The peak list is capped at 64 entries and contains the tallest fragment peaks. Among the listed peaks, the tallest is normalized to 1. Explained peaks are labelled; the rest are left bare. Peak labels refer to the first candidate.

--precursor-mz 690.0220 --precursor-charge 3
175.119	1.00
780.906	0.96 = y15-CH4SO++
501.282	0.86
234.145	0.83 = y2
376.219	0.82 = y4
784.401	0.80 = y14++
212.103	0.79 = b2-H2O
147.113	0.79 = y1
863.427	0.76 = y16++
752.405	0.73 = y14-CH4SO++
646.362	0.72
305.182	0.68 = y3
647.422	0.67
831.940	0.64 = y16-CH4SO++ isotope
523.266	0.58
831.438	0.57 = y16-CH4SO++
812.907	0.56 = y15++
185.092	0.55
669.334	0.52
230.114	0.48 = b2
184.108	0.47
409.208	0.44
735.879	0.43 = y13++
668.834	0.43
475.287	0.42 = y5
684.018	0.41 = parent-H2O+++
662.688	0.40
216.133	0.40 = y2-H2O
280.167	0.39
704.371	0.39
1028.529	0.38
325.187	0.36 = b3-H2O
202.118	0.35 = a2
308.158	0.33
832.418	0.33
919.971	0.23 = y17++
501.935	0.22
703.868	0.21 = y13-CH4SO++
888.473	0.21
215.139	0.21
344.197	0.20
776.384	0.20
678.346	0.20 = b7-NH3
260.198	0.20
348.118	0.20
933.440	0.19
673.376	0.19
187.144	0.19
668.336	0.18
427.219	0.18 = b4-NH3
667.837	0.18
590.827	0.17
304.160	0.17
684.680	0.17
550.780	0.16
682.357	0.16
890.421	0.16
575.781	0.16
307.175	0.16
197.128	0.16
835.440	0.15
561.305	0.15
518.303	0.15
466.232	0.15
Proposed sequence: QTLTGPPESM[Oxidation]REHIVAASK
Confidence: 99%
PTMs: oxidation on M10 | Theoretical neutral mass: 2067.0419 Da | Precursor mass error: +1.1 ppm | Bond coverage: 10 of 18 | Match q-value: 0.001 | Protein match: Eukaryotic translation initiation factor 3 subunit C (DPMN_006469, A0A9D4MRZ6) | Residues: 727-745 | Observed mass: 2067.044 Da

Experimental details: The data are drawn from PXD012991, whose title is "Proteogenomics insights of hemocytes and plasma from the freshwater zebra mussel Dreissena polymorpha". Sample: Dreissena polymorpha. Proteolysis: trypsin. Instrument | Q Exactive.